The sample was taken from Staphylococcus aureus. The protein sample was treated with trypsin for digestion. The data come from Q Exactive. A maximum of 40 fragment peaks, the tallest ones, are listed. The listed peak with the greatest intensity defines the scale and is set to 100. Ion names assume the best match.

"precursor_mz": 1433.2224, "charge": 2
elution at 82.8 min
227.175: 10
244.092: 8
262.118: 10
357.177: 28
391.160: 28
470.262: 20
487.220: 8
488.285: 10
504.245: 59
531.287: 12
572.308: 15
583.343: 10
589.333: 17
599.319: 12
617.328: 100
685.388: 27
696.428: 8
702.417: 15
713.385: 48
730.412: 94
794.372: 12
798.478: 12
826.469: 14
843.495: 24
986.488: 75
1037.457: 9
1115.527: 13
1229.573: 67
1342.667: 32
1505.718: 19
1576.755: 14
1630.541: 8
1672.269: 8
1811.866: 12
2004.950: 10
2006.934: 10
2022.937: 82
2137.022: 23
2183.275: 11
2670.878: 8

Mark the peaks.
mz,ion
227.175,b2
244.092,int. NE
262.118,int. FN
357.177,int. NEI
391.160,int. FNE
470.262,int. NEII
488.285,b4
504.245,int. IFNE
531.287,y4
589.333,a5
599.319,b5-H2O
617.328,b5
702.417,a6
713.385,b6-NH3
730.412,b6
826.469,b7-NH3
843.495,b7
986.488,y8
1115.527,y9
1229.573,y10
1342.667,y11
1505.718,y12
1576.755,y13
2022.937,y17

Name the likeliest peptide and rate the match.
IIFNEIIPDSFAYINEPTQENLER
Confidence in the match: high, 99%

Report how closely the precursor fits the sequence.
The m/z calculates to 1433.2189, so the error is +2.4 ppm.

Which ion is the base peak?
Peak m/z 617.328 -> b5: the first 5 residues (IIFNE), charge 1+.